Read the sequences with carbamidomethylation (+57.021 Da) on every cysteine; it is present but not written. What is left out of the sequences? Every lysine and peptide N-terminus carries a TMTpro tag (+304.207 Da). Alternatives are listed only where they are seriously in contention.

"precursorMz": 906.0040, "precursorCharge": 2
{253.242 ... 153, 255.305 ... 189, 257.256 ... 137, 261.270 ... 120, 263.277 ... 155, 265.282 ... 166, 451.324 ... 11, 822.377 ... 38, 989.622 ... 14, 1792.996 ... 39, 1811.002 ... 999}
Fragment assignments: y1 +K 451.32; y6 989.62; b5 822.38; prec 1811.00
Best hit: TDGEDPSQLLK
Confidence in the match: weak
Precursor neutral mass: 1809.993 Da

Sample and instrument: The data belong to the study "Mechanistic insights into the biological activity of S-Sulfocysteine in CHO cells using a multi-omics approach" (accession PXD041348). Taxon: Cricetulus griseus. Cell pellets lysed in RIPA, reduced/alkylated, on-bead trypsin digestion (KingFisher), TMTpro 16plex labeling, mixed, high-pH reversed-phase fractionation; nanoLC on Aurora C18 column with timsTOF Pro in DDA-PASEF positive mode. The sample: run type: fraction series; strain: CHO-K1 GS; material: cells; extract: tryptic peptides, high pH reversed-phase fraction; fraction: fraction 2. Cleaved with trypsin. For these measurements the instrument was timsTOF Pro.